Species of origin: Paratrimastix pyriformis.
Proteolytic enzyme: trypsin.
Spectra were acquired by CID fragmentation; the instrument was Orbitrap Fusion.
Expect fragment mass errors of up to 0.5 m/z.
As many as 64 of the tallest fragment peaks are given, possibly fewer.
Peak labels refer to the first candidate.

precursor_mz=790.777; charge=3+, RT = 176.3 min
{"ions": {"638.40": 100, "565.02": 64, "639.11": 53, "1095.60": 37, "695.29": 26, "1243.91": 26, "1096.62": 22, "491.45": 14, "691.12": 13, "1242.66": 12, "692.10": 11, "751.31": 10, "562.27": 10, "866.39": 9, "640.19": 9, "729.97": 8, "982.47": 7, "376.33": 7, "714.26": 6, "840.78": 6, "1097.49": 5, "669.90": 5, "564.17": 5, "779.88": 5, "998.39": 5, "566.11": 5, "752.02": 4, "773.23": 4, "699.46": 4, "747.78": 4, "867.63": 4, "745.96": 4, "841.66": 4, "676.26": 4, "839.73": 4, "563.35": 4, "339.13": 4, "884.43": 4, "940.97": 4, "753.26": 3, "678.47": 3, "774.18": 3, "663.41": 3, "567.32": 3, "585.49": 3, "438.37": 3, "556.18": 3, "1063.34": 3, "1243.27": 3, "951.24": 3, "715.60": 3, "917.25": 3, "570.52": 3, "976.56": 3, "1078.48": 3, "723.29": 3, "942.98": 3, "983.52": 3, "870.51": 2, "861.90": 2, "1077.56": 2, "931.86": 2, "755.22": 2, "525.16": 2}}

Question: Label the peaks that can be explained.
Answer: y9²⁺ 638.40; y8²⁺ 565.02; b10 1095.60; y10²⁺ 695.29; b10+i 1096.62; y2 491.45; y4 691.12; b11 1242.66; y11²⁺ 751.31; y3 562.27; y13²⁺ 866.39; b9 982.47; y1 376.33; y3+i 563.35; b7-H2O 723.29; b9+i 983.52

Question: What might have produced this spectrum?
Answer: IDPNSLTQLLFPQLVEADK[+229.1629] [secure, 99%]

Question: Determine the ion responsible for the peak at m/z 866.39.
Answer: That peak, m/z 866.39, is y13²⁺: the last 13 residues (TQLLFPQLVEADK), charge 2+.

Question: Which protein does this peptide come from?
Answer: Pyruvate, phosphate dikinase (PPDK, A0SNX6), residues 362 to 380.

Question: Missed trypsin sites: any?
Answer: Zero.

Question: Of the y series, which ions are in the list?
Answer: y1, y2, y3, y4, y8, y9, y10, y11 and y13.